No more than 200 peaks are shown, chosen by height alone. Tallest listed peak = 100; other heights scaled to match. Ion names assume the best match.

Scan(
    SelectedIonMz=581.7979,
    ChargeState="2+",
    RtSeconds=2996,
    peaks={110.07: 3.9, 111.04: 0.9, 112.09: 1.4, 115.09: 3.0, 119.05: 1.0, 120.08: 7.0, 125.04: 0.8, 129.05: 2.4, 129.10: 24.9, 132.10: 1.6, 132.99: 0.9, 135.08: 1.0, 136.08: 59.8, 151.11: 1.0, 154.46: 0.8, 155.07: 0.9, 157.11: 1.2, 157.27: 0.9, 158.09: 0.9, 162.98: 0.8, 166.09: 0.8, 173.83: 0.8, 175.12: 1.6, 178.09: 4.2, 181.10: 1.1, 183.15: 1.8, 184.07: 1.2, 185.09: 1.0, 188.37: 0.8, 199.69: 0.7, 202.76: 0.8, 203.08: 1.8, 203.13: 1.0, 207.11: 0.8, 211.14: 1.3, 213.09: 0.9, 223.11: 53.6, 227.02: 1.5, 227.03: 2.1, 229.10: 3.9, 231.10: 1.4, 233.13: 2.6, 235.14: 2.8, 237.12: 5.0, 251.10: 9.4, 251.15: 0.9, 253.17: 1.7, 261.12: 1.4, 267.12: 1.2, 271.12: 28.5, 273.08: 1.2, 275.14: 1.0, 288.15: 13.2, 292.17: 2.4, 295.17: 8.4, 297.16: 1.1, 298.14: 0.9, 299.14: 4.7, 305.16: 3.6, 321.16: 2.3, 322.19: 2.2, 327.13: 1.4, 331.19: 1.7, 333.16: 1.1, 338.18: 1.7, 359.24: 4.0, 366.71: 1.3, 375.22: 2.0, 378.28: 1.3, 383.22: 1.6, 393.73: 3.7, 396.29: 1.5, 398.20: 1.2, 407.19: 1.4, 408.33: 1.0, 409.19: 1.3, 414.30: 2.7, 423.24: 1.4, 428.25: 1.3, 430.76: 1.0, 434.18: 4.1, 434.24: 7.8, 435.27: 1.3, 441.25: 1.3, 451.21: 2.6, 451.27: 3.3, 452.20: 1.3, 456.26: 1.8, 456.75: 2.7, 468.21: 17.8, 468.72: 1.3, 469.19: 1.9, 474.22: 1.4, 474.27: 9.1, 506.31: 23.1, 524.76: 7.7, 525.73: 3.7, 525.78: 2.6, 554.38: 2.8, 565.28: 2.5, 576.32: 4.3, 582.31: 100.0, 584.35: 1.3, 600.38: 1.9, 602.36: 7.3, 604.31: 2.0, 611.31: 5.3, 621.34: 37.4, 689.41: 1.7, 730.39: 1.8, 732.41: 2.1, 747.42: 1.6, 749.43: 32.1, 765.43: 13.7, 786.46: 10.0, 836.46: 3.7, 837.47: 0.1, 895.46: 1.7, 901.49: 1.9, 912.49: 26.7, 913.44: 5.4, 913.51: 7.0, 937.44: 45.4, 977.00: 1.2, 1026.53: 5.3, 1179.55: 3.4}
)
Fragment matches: 112.09 [imm(R-NH3)], 120.08 [imm(F)], 136.08 [imm(Y)], 166.09 [y(1)], 223.11 [a(2)], 251.10 [b(2)], 292.17 [YK internal], 299.14 [YY-CO internal], 305.16 [y(2)-NH3], 322.19 [y(2)], 327.13 [YY internal], 366.71 [y(6)-NH3++], 375.22 [y(6)++], 407.19 [YKD internal], 428.25 [KDAL internal], 435.27 [y(3)], 456.26 [DALR internal], 456.75 [y(7)++], 506.31 [y(4)], 604.31 [y(5)-NH3], 621.34 [y(5)], 732.41 [y(6)-NH3], 749.43 [y(6)], 895.46 [y(7)-NH3], 912.49 [y(7)]
Candidate sequences:
1. SYYKDALRF (firm)
Modified residues: none
Chemical formula: C55H79N13O15
Matched intensity: 38%
Cleavages seen: 7 of 8
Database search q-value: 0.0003
Observed mass: 1161.581 Da
Order taken from the database: S1-Y2

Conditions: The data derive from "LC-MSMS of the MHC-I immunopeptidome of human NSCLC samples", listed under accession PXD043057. Sample source (organism): Homo sapiens. Experimental condition: material: lung tumor tissue; clinical group: non-small cell lung carcinoma; extract: MHC class I immunoprecipitation (W6/32), eluted peptides. The samples were not digested with a protease. Spectra were acquired on orbitrap.